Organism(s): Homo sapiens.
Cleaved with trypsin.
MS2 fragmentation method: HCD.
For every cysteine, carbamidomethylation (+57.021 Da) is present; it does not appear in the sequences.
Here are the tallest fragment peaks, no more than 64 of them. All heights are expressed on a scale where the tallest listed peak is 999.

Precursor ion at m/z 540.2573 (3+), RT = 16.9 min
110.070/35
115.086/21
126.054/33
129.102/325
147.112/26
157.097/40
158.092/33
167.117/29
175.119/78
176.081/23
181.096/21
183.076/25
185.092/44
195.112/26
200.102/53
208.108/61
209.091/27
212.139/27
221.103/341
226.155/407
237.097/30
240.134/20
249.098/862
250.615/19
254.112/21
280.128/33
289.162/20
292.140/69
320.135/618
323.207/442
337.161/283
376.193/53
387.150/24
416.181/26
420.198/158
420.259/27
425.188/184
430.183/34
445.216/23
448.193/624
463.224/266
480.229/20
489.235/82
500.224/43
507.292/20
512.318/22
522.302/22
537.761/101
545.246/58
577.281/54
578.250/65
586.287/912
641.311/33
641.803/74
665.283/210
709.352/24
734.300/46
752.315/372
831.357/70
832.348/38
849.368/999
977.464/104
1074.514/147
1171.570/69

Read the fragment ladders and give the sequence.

In neutral form, the 3+ precursor at m/z 540.2573 has a mass of 1617.750 Da.

From the C-terminus, the y series, with water plus one proton (19.018) as its origin:
y1 175.119: +156.101 = R
y(n) 289.162: +114.043 = maybe N, or G + G
y(n) 376.193: +87.031 = S
y(n) 463.224: +87.031 = S
y(n) 578.250: +115.026 = D
y(n) 665.283: +87.033 = S
y(n) 752.315: +87.032 = S
y(n) 849.368: +97.053 = P
y(n) 977.464: +128.096 = K
y(n) 1074.514: +97.050 = P
y(n) 1171.570: +97.056 = P
Taking the last y ion from MH+ leaves 447.19 = an open gap

b ladder from the N-terminus, baseline proton = 1.007:
b2 249.098: +248.091 = a gap (could be M(+15.99) + T, in either order)
b3 320.135: +71.037 = A
b4 448.193: +128.058 = Q
b5 545.246: +97.053 = P

Putting the steps together: [248.091 Da]AQPPKPSSDSS[114.043 Da]R. This is not a full sequence.

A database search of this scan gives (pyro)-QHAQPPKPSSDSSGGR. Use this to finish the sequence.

248.091 Da is (pyro)-QH, whose residues add up to 248.091.
114.043 Da is GG, whose residues add up to 114.043.
Total: 1617.750 Da calculated, 1617.750 Da from the precursor.

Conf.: 0.99
Peak assignments: Imm-H 110.070 | int(PS-CO) 157.097 | y1-NH3 158.092 | int(PP-CO) 167.117 | y1 175.119 | int(PS) 185.092 | int(PP) 195.112 | int(AQ) 200.102 | a2 221.103 | int(PK) 226.155 | b2 249.098 | y3 289.162 | a3 292.140 | b3 320.135 | int(PPK) 323.207 | int(HAQ) 337.161 | y4 376.193 | int(PSSD) 387.150 | y9-H2O++ 416.181 | a4 420.198 | int(PPKP) 420.259 | y9++ 425.188 | b4-H2O 430.183 | y5-H2O 445.216 | b4 448.193 | y5 463.224 | y10-H2O++ 480.229 | y10++ 489.235 | int(PPKPS) 507.292 | y11++ 537.761 | b5 545.246 | y12-H2O++ 577.281 | y6 578.250 | y12++ 586.287 | y13-H2O++ 641.311 | y13-NH3++ 641.803 | y7 665.283 | y8-H2O 734.300 | y8 752.315 | y9-H2O 831.357 | y9-NH3 832.348 | y9 849.368 | y10 977.464 | y11 1074.514 | y12 1171.570